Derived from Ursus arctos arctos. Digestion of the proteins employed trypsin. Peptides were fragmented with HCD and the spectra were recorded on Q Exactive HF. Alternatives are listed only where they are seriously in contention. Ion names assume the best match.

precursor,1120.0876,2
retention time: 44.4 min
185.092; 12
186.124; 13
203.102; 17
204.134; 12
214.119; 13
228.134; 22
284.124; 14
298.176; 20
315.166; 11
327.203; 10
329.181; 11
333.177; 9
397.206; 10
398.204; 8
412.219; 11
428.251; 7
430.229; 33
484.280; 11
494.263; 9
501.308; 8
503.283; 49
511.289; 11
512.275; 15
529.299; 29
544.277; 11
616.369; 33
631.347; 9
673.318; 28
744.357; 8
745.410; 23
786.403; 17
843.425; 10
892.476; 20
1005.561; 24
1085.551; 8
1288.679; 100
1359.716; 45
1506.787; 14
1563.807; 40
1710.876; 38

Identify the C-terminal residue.
It is lysine (K).

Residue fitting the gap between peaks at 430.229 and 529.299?
The separation is 99.070, consistent with valine (V) at residue mass 99.068.

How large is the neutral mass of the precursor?
Taking the proton mass 1.00728 off the m/z and then multiplying by 2 gives 2238.161 Da.

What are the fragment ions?
m/z 204.134: y2
m/z 333.177: y3
m/z 503.283: y5
m/z 616.369: y6
m/z 745.410: y7
m/z 892.476: y8
m/z 1005.561: y9
m/z 1288.679: y12
m/z 1359.716: y13
m/z 1506.787: y14
m/z 1563.807: y15
m/z 1710.876: y16
m/z 203.102: b2
m/z 430.229: b4
m/z 529.299: b5
m/z 186.124: y2-H2O
m/z 315.166: y3-H2O
m/z 428.251: y4-H2O
m/z 185.092: b2-H2O
m/z 298.176: b3-H2O
m/z 412.219: b4-H2O
m/z 511.289: b5-H2O
m/z 512.275: b5-NH3
m/z 214.119: int(NV)
m/z 228.134: int(LN)
m/z 284.124: int(PAD)
m/z 327.203: int(LNV)
m/z 329.181: int(TLN)
m/z 397.206: int(PADL)
m/z 544.277: int(PADLF)
m/z 673.318: int(PADLFE)

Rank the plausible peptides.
{"TTLNVFGFAPADLFEIGLEGK": "99%"}

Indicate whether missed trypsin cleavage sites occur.
It has none.